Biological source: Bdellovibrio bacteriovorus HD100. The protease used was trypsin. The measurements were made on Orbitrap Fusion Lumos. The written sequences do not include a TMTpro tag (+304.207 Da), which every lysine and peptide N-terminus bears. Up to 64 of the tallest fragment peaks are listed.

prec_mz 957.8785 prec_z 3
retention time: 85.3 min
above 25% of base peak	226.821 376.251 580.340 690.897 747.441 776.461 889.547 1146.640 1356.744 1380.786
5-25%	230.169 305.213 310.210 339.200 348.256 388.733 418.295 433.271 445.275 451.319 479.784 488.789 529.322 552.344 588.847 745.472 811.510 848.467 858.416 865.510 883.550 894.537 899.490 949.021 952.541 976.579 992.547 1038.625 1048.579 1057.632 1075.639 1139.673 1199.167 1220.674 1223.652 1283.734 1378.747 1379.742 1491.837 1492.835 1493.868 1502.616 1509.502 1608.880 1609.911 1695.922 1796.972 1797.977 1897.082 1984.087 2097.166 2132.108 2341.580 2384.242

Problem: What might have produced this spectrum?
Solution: AGFPVLSVTSDLPGSTGVAGFRK
Confidence: near certain, 99%

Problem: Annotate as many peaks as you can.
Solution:
305.213  intact tag
310.210  int(PVL)
348.256  a1
376.251  b1
433.271  b2
451.319  y1
552.344  a3
580.340  b3
690.897  y11^2
747.441  y12^2
776.461  b5
811.510  y4
848.467  y14^2
865.510  y5-17
889.547  b6
976.579  b7
1038.625  y7
1048.579  y18^2
1057.632  b8-18
1075.639  b8
1139.673  y8
1146.640  y20^2
1283.734  y10
1378.747  b11
1379.742  b11+i
1380.786  y11
1491.837  b12
1492.835  b12+i
1493.868  y12
1608.880  y13
1695.922  y14
1796.972  y15
1797.977  y15+i

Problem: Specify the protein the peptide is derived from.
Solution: Transketolase-like pyrimidine-binding domain-containing protein (Bd3475, Q6MHR5), residues 366 to 388.

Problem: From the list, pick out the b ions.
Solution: b1, b2, b3, b5, b6, b7, b8, b11 and b12.